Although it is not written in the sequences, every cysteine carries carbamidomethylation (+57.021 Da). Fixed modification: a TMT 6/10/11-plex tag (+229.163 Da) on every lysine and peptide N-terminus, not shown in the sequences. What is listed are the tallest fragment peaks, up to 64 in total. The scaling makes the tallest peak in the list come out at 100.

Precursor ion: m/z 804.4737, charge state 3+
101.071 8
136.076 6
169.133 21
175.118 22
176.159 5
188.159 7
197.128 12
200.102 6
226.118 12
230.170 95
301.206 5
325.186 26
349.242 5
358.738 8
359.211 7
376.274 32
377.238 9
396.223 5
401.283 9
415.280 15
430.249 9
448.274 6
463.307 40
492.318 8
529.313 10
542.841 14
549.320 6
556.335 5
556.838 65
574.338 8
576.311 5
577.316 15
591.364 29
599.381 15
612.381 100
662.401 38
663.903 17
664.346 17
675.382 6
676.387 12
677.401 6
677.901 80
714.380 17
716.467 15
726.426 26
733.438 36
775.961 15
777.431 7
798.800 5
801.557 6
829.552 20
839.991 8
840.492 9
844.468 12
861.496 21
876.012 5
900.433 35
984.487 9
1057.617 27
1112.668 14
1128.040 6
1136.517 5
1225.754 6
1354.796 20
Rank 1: EKLPGELEPVQAAQSK
Conf.: firm
Other possibilities: none
Modified residues: only the fixed ones | Molecular formula: C99[13C]12H186N23[15N]3O32 | Calculated mass: 2410.4040 Da | Precursor error: -2.0 ppm | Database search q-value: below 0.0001 | From protein: Eukaryotic translation initiation factor 3 subunit G (Eif3g, Q9Z1D1) | Position in protein: 194-209 | Species: Mus musculus | Observed mass: 2410.399 Da
Peak labels: 101.071 [immonium Q] | 169.133 [PV-CO internal] | 197.128 [PV internal] | 200.102 [QA internal] | 230.170 [intact tag] | 325.186 [PVQ internal] | 358.738 [b2 2+] | 359.211 [b1] | 376.274 [y1] | 396.223 [PVQA internal] | 415.280 [b3 2+] | 463.307 [y2] | 492.318 [b5 2+] | 529.313 [y8 2+] | 556.838 [b6 2+] | 574.338 [y3-NH3] | 591.364 [y3] | 662.401 [y4] | 677.901 [b8 2+] | 716.467 [b2] | 726.426 [b9 2+] | 733.438 [y5] | 775.961 [b10 2+] | 798.800 [parent-NH3 3+] | 801.557 [a3] | 829.552 [b3] | 839.991 [b11 2+] | 840.492 [b11 2+ M+1] | 844.468 [y6-NH3] | 861.496 [y6] | 1057.617 [y8] | 1112.668 [b6] | 1225.754 [b7] | 1354.796 [b8]

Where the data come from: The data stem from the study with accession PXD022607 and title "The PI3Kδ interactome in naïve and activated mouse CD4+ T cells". Source species: Mus musculus. Sample conditions: material: CD4+ T cell blasts; extract: streptavidin affinity purification; mixed: p110δ-AviTag vs control pull-down, unstimulated vs TCR-stimulated. Protein cleavage by trypsin. MS instrument: Q Exactive Plus | fragmentation: HCD.